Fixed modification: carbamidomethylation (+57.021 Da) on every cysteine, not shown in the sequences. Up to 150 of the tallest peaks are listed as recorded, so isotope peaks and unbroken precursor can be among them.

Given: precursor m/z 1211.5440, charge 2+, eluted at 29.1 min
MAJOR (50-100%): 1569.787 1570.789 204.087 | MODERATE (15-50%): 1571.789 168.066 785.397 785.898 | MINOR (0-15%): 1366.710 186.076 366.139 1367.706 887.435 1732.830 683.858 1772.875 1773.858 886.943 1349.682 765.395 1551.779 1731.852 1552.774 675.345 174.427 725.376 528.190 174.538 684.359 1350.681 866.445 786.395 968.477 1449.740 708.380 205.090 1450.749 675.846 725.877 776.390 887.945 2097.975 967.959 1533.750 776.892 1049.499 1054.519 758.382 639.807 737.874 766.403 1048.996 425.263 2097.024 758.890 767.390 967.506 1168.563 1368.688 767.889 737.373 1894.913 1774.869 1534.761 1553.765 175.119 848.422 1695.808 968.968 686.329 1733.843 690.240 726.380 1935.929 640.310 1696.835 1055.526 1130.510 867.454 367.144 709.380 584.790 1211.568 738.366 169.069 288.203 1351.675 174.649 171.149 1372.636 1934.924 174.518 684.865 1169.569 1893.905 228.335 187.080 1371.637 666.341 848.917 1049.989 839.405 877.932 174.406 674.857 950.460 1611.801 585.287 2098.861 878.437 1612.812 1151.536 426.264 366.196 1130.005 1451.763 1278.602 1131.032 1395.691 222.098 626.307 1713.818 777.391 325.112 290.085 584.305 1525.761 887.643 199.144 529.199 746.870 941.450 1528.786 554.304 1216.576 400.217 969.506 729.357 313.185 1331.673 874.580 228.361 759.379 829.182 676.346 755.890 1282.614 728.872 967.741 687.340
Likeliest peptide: VVN(+1054.37)STTGPGEHLR at M+1
Confidence in the match: good, 90%
Modified residues: an N-glycan of composition HexNAc2Hex4 on N3
Intensity explained: 73%
Cleavages seen: 9 of 12
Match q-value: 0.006
Fragment annotation:
y1+	175.119
y2+	288.203
y3+	425.263
y6+	708.380
y7+	765.395
y8+	866.445
y9+	967.506
y10+	1054.519
y11+	1168.563
y11++	584.790
y8-H2O+	848.422
b8-H2O+	738.366
a2+	171.149
ox HexNAc-2H2O	168.066
ox HexNAc-H2O	186.076
ox HexNAc	204.087
ox HexHexNAc	366.139
ox Hex2HexNAc	528.190
Y0++	683.858
Y1++	785.397
Y2++	886.943
Y3++	967.959
Y4++	1048.996
Y0+	1366.710
Y1+	1569.787
Y2+	1772.875
ox HexNAc-2H2O isotope	169.069
ox HexNAc-H2O isotope	187.080
ox HexNAc isotope	205.090
ox HexHexNAc isotope	367.144
y3+ isotope	426.264
y11++ isotope	585.287
Y0++ isotope	684.359
Y0++ 2nd isotope	684.865
y6+ isotope	709.380
y7+ isotope	766.403
Y1++ isotope	785.898
Y1++ 2nd isotope	786.395
y8+ isotope	867.454
Y4++ isotope	1049.499
y10+ isotope	1055.526
y11+ isotope	1169.569
Y0+ isotope	1367.706
Y1+ isotope	1570.789
Y1+ 2nd isotope	1571.789

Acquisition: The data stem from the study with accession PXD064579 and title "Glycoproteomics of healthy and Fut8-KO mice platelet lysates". The sample derives from Mus musculus. Conditions of this sample: material: platelet lysate; extract: HILIC glycopeptide enrichment of tryptic peptides. Digestion of the proteins employed trypsin. MS instrument: Orbitrap Exploris 480 | fragmentation: HCD.